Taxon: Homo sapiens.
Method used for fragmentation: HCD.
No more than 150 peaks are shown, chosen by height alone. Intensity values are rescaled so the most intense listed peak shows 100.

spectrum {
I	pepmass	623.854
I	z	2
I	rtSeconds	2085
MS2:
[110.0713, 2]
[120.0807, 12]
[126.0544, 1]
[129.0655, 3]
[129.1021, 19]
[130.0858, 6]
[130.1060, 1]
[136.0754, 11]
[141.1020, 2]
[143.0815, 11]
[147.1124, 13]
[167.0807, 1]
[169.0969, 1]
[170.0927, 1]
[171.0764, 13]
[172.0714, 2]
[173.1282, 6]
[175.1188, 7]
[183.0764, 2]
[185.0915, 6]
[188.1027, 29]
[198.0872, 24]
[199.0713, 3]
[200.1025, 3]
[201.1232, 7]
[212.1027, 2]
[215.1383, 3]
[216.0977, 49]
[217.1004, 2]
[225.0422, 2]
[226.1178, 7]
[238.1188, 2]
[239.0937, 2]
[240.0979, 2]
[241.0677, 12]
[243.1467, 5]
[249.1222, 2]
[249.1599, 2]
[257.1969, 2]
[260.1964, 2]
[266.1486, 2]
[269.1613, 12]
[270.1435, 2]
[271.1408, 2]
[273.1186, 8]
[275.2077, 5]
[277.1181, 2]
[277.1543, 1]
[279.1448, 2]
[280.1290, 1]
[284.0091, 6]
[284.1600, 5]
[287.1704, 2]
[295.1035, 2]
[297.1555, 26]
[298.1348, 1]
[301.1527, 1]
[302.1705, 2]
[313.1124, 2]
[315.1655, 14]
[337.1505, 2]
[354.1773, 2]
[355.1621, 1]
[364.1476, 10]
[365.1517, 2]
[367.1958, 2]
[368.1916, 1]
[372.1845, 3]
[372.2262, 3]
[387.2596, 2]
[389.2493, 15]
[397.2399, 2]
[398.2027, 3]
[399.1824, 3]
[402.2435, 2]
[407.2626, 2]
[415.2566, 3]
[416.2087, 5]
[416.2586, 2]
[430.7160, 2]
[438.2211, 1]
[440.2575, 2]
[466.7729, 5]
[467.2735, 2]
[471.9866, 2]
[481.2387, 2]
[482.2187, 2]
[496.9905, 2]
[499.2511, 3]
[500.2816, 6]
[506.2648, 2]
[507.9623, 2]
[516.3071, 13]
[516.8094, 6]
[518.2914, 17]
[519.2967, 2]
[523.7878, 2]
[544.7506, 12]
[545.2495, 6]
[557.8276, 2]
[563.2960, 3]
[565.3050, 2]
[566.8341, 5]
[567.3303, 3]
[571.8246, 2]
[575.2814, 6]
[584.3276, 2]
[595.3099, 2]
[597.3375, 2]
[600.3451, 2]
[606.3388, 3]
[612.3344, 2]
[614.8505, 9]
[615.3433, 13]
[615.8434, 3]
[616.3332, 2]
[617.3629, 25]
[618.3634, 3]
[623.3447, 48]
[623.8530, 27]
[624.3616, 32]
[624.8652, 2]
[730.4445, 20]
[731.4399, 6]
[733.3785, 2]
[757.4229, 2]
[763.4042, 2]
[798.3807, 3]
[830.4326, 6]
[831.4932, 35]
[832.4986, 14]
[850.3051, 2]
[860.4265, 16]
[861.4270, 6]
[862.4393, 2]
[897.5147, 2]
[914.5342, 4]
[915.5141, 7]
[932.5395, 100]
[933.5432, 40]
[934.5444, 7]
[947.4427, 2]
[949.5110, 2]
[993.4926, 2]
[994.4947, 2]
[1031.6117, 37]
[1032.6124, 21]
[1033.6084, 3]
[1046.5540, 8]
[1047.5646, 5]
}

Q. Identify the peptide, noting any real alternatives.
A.
  NTVTTLVENKK (very high, 99%)

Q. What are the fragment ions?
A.
129.1021	y1-H2O
130.0858	y1-NH3
130.1060	y1-H2O isotope
147.1124	y1
173.1282	int(TV-CO)
188.1027	a2
198.0872	b2-H2O
199.0713	b2-NH3
201.1232	int(TV)
215.1383	int(TL)
216.0977	b2
217.1004	b2 isotope
243.1467	int(NK)
257.1969	y2-H2O
275.2077	y2
284.1600	int(TVT-H2O)
287.1704	a3
297.1555	b3-H2O
302.1705	int(TVT)
315.1655	b3
354.1773	int(ENK-H2O)
372.1845	int(ENK)
372.2262	y3-NH3
389.2493	y3
398.2027	b4-H2O
399.1824	b4-NH3
415.2566	int(VTTL)
416.2087	b4
416.2586	int(VTTL) isotope
466.7729	y8^2
467.2735	y8^2 isotope
499.2511	b5-H2O
500.2816	y4-H2O
516.3071	y9^2
516.8094	y9^2 isotope
518.2914	y4
519.2967	y4 isotope
557.8276	y10-H2O^2
566.8341	y10^2
567.3303	y10^2 isotope
612.3344	b6-H2O
614.8505	prec-H2O^2
615.3433	prec-NH3^2
615.8434	prec-NH3^2 isotope
617.3629	y5
618.3634	y5 isotope
623.8530	prec^2
730.4445	y6
831.4932	y7
832.4986	y7 isotope
914.5342	y8-H2O
915.5141	y8-NH3
932.5395	y8
933.5432	y8 isotope
934.5444	y8 2nd isotope
1031.6117	y9
1032.6124	y9 isotope
1033.6084	y9 2nd isotope

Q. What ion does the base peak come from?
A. The annotation at m/z 932.5395 is y8, which stands for the last 8 residues (TTLVENKK), charge 1+.

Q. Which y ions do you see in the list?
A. y1, y2, y3, y4, y5, y6, y7, y8, y9 and y10.

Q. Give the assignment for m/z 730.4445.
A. m/z 730.4445, ion y6, the last 6 residues (LVENKK), charge 1+.